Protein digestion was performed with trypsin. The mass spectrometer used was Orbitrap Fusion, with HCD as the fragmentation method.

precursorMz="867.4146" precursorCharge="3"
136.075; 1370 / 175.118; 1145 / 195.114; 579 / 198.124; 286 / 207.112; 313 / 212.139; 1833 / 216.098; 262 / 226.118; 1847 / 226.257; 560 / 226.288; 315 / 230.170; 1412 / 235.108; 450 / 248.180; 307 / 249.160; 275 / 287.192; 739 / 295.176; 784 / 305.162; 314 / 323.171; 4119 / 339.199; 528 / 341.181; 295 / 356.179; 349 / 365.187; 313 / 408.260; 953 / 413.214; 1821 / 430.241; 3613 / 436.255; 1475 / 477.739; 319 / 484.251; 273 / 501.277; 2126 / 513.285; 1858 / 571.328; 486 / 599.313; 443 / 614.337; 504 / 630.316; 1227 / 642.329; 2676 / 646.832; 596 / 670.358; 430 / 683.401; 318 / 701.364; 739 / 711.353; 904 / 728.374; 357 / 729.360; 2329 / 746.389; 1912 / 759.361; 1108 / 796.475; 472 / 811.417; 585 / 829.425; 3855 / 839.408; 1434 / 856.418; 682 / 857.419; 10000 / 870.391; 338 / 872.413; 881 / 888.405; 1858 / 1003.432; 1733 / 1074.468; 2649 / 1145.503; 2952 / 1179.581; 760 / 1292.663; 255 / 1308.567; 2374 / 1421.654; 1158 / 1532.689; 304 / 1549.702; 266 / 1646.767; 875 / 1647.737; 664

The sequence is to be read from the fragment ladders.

A precursor at m/z 867.4146 with charge 3+ means a neutral mass of 2599.222 Da.

Series: y; read from: C-terminus; start: water plus a proton (19.018):
y1 175.118: +156.100 = R
y 430.241: +255.123 = a stretch of undetermined residues
y 501.277: +71.036 = A
y 630.316: +129.039 = E
y 759.361: +129.045 = E
y 888.405: +129.044 = E
y 1003.432: +115.027 = D
y 1074.468: +71.036 = A
y 1145.503: +71.035 = A
y 1308.567: +163.064 = Y
y 1421.654: +113.087 = L/I
y 1549.702: +128.048 = Q
y 1646.767: +97.065 = P
From the last y ion to the intact peptide (MH+): 953.46 = a stretch of undetermined residues

b series, read from the N-terminus, starting from a proton (1.007):
b1 287.192: +286.185 = G with the terminal +229.16
b3 513.285: +226.093 = a gap consistent with E + P
b4 642.329: +129.044 = E
b5 729.360: +87.031 = S
b6 857.419: +128.059 = Q
b 1179.581: +322.162 = a stretch of undetermined residues
b 1292.663: +113.082 = L/I

b 857.419 plus y 1646.767 differs from the neutral mass plus two protons by 97.05 = P

Result: [+229.1629]-G[226.093]ESQPPQLYAADEEEA[255.123]R, incomplete where a mass is shown. L = Leu or Ile.

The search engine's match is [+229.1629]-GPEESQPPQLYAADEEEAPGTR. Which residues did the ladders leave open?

Gap 226.093 -> PE (226.095)
Gap 255.123 -> PGT (255.122)
Peptide mass: 2599.224 Da (calculated).

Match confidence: 0.99
Marked peaks: {"y1": 175.118, "y4": 430.241, "y5": 501.277, "y6": 630.316, "y7": 759.361, "y8": 888.405, "y9": 1003.432, "y10": 1074.468, "y11": 1145.503, "y12": 1308.567, "y13": 1421.654, "y14": 1549.702, "y15": 1646.767, "y16^2+": 872.413, "b1": 287.192, "b3": 513.285, "b4": 642.329, "b5": 729.360, "b6": 857.419, "b9": 1179.581, "b10": 1292.663, "y4-17": 413.214, "y4-17^2+": 207.112, "y5-17": 484.251, "y8-18": 870.391, "y14-17": 1532.689, "b5-18": 711.353, "b6-18": 839.408, "a4": 614.337, "a5": 701.364, "a6": 829.425, "internal PP": 195.114, "internal QP-28": 198.124, "internal SQ": 216.098, "internal QP": 226.118, "internal YA": 235.108, "internal QPP": 323.171, "internal PQL": 339.199, "internal PPQL": 436.255, "internal PPQLYA": 670.358, "Imm-Y": 136.075, "cleaved tag": 230.170}